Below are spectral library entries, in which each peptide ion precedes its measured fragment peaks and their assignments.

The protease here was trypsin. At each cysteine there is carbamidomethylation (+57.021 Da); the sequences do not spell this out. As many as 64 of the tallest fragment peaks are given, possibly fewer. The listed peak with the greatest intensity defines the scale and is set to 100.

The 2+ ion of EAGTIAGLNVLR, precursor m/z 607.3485
102.055 (4) [a1], 110.071 (5), 120.081 (5),
129.102 (3), 131.081 (8) [internal GT-CO], 136.075 (10),
141.066 (4) [internal GT-H2O], 141.102 (4), 155.081 (6),
158.092 (1) [y1-NH3], 159.076 (4) [internal GT], 159.091 (2),
169.097 (2), 169.133 (1), 173.092 (10) [a2],
175.119 (16) [y1], 183.076 (14) [b2-H2O], 185.128 (1) [internal IA],
187.144 (3) [internal TI-CO], 197.128 (2) [internal TI-H2O], 201.086 (6) [b2],
212.103 (7), 215.138 (2) [internal TI], 226.154 (3),
240.098 (2) [b3-H2O], 253.092 (3), 254.149 (5) [internal GTI-H2O],
258.108 (3) [b3], 272.160 (2) [internal GTI], 288.202 (3) [y2],
295.139 (3), 297.191 (3), 313.149 (4),
323.134 (27), 325.187 (2), 341.145 (25) [b4-H2O],
359.156 (5) [b4], 384.224 (2) [internal GLNV], 387.271 (2) [y3],
408.223 (12), 426.234 (5), 436.218 (7),
438.235 (1), 454.228 (5) [b5-H2O], 455.260 (1),
467.224 (1), 474.267 (2), 484.287 (1) [y4-NH3],
501.312 (8) [y4], 525.265 (2) [b6-H2O], 568.344 (1),
575.312 (2), 614.396 (7) [y5], 654.392 (2) [y6-NH3],
671.418 (63) [y6], 725.427 (3) [y7-NH3], 742.455 (100) [y7],
844.475 (1), 855.538 (30) [y8], 860.445 (4),
956.586 (6) [y9], 988.543 (4), 995.595 (2) [y10-H2O],
1013.607 (16) [y10]
Confidence: 0.99

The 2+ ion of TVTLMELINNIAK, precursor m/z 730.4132
101.071 (5), 120.081 (4), 128.107 (4),
129.102 (8) [y1-H2O], 130.086 (4) [y1-NH3], 136.076 (4),
147.113 (9) [y1], 173.128 (100) [a2], 185.165 (2),
187.144 (30) [internal TL-CO], 197.129 (4) [internal TL-H2O], 201.123 (56) [b2],
215.139 (22) [internal TL], 217.136 (4), 218.150 (13) [y2],
228.135 (2) [internal IN], 229.093 (8) [internal NN], 258.145 (5),
261.090 (7) [internal ME], 284.160 (41) [b3-H2O], 296.197 (3),
302.170 (33) [b3], 303.351 (3), 331.234 (7) [y3],
342.177 (13) [internal INN], 346.179 (4) [internal TLM], 369.249 (5),
374.173 (12) [internal LME], 387.260 (2) [a4], 397.244 (26) [b4-H2O],
415.255 (5) [b4], 445.276 (10) [y4], 455.259 (6) [internal LINN],
457.210 (2), 475.222 (7) [internal TLME], 487.257 (4) [internal LMEL],
528.284 (2) [b5-H2O], 542.293 (7) [y5-NH3], 559.319 (32) [y5],
568.344 (3), 570.293 (5), 584.306 (3),
588.304 (6), 639.317 (2), 657.324 (6) [b6-H2O],
672.403 (33) [y6], 675.338 (2) [b6], 698.321 (3),
701.390 (3), 715.344 (5), 770.406 (4) [b7-H2O],
785.487 (32) [y7], 811.402 (3), 828.425 (5),
896.518 (7) [y8-H2O], 897.502 (3) [y8-NH3], 914.529 (40) [y8],
942.475 (4), 1028.549 (3) [y9-NH3], 1042.561 (4),
1045.569 (58) [y9], 1158.655 (19) [y10], 1242.681 (3) [b11],
1259.701 (30) [y11]
Confidence: 0.99

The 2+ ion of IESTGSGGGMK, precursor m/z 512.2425
102.055 (4) [imm(E)], 110.072 (2), 129.102 (10) [y1-H2O],
147.113 (6) [y1], 173.128 (4), 189.087 (3) [internal ST],
197.129 (3), 199.071 (2), 214.761 (28),
215.139 (69) [a2], 243.134 (38) [b2], 269.830 (2),
335.174 (4) [y3], 392.196 (9) [y4], 446.040 (2),
449.216 (13) [y5], 486.195 (3), 536.250 (11) [y6],
593.270 (25) [y7], 694.317 (21) [y8], 728.305 (3),
745.329 (2), 763.337 (7) [y9-H2O], 781.349 (100) [y9],
874.373 (3), 892.380 (12) [y10-H2O], 910.392 (26) [y10]
Confidence: 0.99